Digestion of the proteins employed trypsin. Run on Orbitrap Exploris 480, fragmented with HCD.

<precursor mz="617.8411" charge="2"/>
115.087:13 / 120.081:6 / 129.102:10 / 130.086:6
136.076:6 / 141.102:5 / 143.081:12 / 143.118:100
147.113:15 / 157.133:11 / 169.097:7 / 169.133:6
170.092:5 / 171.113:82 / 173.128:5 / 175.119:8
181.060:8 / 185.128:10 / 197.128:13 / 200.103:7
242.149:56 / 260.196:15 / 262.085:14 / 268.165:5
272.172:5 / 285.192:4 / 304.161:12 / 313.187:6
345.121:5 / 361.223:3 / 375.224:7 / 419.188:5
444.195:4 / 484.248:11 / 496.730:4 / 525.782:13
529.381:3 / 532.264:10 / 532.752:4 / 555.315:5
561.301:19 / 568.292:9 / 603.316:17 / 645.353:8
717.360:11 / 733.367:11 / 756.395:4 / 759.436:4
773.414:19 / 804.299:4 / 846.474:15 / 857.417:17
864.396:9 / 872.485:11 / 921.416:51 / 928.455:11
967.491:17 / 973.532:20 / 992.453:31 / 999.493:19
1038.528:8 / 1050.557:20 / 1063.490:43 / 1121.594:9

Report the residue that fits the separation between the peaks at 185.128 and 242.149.
The residue mass of glycine (G) is 57.021, which matches the gap of 57.021.

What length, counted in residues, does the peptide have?
Residues: 11.

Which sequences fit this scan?
IAGFSDDKIIR (very strong)

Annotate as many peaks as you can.
242.149 -> b3 | 1050.557 -> y9 | 561.301 -> y10^2 | 846.474 -> y7 | 525.782 -> y9^2 | 157.133 -> a2 | 185.128 -> b2 | 1121.594 -> y10 | 175.119 -> y1 | 120.081 -> imm. F | 759.436 -> y6 | 529.381 -> y4
Likely co-fragmented peptide: AVAAGM(ox)NPMDLK [z=2] - 147.113 -> y1 | 171.113 -> b2 | 260.196 -> y2 | 313.187 -> b4 | 375.224 -> y3 | 603.316 -> y5 | 717.360 -> y6 | 864.396 -> y7 | 921.416 -> y8 | 992.453 -> y9 | 1063.490 -> y10